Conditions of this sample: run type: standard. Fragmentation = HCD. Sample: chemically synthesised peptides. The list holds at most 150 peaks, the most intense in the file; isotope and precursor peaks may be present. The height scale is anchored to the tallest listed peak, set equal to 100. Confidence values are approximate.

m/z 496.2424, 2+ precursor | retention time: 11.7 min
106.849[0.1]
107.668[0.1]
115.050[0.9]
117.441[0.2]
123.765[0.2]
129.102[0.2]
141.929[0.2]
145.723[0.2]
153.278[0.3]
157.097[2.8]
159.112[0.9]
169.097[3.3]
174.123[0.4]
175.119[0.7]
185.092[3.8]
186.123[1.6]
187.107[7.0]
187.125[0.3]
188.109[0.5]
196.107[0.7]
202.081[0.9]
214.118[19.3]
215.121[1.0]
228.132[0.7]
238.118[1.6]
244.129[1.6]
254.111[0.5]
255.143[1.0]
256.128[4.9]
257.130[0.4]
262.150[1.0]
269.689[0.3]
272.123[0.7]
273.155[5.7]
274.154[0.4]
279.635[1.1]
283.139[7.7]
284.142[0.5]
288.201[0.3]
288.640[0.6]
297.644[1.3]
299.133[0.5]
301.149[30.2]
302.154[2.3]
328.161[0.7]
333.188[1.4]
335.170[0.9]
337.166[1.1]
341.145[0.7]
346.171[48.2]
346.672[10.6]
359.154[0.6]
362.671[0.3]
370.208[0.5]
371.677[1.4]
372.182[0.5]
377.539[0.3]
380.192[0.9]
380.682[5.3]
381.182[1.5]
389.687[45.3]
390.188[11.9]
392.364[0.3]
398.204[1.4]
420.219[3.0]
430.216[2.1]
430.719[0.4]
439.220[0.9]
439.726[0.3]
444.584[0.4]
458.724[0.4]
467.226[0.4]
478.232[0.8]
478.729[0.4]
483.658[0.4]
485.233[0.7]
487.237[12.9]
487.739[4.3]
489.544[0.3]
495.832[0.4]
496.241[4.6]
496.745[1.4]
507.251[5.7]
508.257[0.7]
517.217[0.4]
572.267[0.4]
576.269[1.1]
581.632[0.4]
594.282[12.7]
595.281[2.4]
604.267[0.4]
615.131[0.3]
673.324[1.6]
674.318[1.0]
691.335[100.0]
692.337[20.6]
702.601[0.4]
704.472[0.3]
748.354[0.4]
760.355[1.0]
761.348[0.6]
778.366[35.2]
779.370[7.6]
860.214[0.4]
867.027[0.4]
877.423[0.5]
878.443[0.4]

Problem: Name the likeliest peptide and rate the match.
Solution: GGVSPSSSASR
Est. probability: 99%
Other possibilities: none in contention

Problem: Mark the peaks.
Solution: 115.050 = b(2), 129.102 = internal-GV-CO, 157.097 = internal-GV, 159.112 = internal-VS-CO, 169.097 = internal-VS-H2O, 175.119 = y(1), 185.092 = internal-SP, 186.123 = a(3), 187.107 = internal-VS, 187.125 = a(3) isotope, 188.109 = internal-VS isotope, 196.107 = b(3)-H2O, 214.118 = b(3), 215.121 = b(3) isotope, 244.129 = internal-GVS, 254.111 = internal-SPS-H2O, 262.150 = y(2), 272.123 = internal-SPS, 273.155 = a(4), 283.139 = b(4)-H2O, 284.142 = b(4)-H2O isotope, 288.640 = y(6)-H2O^2, 297.644 = y(6)^2, 301.149 = b(4), 302.154 = b(4) isotope, 333.188 = y(3), 337.166 = y(7)-H2O^2, 346.171 = y(7)^2, 346.672 = y(7)^2 isotope, 359.154 = internal-SPSS, 370.208 = a(5), 380.192 = b(5)-H2O, 380.682 = y(8)-H2O^2, 381.182 = y(8)-H2O^2 isotope, 389.687 = y(8)^2, 390.188 = y(8)^2 isotope, 398.204 = b(5), 420.219 = y(4), 430.216 = y(9)-H2O^2, 430.719 = y(9)-H2O^2 isotope, 439.220 = y(9)^2, 458.724 = y(10)-H2O^2, 467.226 = b(6)-H2O, 485.233 = b(6), 487.237 = prec-H2O^2, 487.739 = prec-H2O^2 isotope, 496.241 = prec^2, 496.745 = prec^2 isotope, 507.251 = y(5), 508.257 = y(5) isotope, 572.267 = b(7), 576.269 = y(6)-H2O, 594.282 = y(6), 595.281 = y(6) isotope, 673.324 = y(7)-H2O, 691.335 = y(7), 692.337 = y(7) isotope, 760.355 = y(8)-H2O, 778.366 = y(8), 779.370 = y(8) isotope

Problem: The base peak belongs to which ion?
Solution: What appears at m/z 691.335 is y(7), namely the last 7 residues (PSSSASR), charge 1+.

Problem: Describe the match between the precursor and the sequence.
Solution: With a calculated m/z of 496.2438, the error comes to -2.8 ppm.